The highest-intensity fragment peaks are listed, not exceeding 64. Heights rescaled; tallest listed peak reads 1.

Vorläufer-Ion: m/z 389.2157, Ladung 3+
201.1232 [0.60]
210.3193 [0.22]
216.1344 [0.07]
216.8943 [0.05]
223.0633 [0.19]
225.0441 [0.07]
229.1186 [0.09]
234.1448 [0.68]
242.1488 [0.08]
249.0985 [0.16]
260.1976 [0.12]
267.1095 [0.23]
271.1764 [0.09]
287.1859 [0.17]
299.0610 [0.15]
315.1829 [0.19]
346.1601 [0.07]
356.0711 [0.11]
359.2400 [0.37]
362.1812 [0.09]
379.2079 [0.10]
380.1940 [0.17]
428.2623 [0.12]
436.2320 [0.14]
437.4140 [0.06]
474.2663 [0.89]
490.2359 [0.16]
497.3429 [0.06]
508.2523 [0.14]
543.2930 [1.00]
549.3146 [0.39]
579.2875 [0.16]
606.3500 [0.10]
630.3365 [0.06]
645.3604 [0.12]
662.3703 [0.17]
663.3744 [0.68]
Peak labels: 359.24 (y3 +ALR) | 474.27 (y4 +D) | 267.11 (b2 +EH) | 380.19 (b3 +L) | 508.25 (b4 +Q) | 579.29 (b5 +A) | 271.18 (y2-NH3) | 249.10 (b2-H2O) | 362.18 (b3-H2O) | 490.24 (b4-H2O) | 379.21 (int. HLQ)
Suggested sequence: EHLQAIDALR [0.99]
Mods: none
Monoisotopic mass: 1164.6251 Da
Precursor mass error: +0.1 ppm
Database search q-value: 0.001
Measured neutral mass: 1164.625 Da
Order not shown by the fragments: E1-H2, A8-R10

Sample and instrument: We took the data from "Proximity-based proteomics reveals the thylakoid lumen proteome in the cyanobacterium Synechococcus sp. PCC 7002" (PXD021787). Species listed for the study: Synechococcus sp. and Picosynechococcus sp. PCC 7002. APEX2 proximity labelling was used to map the thylakoid lumen proteome of the cyanobacterium Synechococcus sp. PCC 7002. Biotinylated proteins from cells expressing lumen-targeted PsbU-APEX2 were compared with those from cells expressing cytoplasmic GFP-APEX2 (two independent samples each) by label-free proteomics. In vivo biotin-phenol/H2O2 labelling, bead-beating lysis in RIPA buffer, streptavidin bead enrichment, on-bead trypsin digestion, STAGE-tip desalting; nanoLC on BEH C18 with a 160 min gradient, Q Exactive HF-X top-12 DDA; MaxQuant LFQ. Conditions of this sample: strain: PCC 7002; material: cells; medium: A+ medium, 37 °C, continuous light; treatment: biotin-phenol 2.5 mM 30 min then H2O2 10 mM 1 min (APEX2 labelling); extract: streptavidin enrichment of biotinylated proteins, on-bead trypsin digest. Proteolytic enzyme: trypsin. Acquisition instrument: Q Exactive HF-X. The peak lists were processed by MaxQuant, which moves fragments of known charge to their 1+ m/z.